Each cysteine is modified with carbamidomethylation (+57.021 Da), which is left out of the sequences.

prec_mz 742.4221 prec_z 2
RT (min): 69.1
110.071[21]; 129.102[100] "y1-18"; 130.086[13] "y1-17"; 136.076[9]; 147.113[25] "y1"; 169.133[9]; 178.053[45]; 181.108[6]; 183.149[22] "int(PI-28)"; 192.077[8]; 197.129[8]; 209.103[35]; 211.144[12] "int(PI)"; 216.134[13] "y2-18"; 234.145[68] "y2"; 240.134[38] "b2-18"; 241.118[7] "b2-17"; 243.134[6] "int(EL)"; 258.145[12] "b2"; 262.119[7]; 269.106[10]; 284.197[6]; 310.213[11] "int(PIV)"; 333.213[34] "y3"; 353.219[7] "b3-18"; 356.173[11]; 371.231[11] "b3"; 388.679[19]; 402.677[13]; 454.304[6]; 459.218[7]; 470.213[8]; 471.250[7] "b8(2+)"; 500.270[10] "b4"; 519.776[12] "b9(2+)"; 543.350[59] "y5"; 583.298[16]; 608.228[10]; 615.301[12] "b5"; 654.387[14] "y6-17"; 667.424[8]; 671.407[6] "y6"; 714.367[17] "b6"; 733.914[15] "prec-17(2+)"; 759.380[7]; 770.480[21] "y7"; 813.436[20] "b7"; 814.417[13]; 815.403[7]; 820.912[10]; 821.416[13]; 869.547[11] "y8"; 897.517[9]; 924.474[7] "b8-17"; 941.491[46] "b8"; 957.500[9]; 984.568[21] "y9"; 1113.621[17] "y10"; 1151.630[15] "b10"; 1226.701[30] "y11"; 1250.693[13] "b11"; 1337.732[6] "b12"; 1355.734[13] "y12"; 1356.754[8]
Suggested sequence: KELEDVVQPIVSK
Assignment confidence: 99%
Chemical formula: C66H114N16O22; Precursor error: +0.2 ppm; Source protein: Endoplasmic reticulum chaperone BIP (NEMVEDRAFT_v1g216823, A7SSL5); Position in protein: 625-637; Taxon: Nematostella vectensis; Order taken from the database: none

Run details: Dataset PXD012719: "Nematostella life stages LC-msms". This one is from Nematostella vectensis. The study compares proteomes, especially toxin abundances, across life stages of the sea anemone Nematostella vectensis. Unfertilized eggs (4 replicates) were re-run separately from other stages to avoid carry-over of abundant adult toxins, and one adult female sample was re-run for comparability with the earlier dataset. Digestion enzyme: trypsin. Instrument and fragmentation method: Q Exactive, HCD.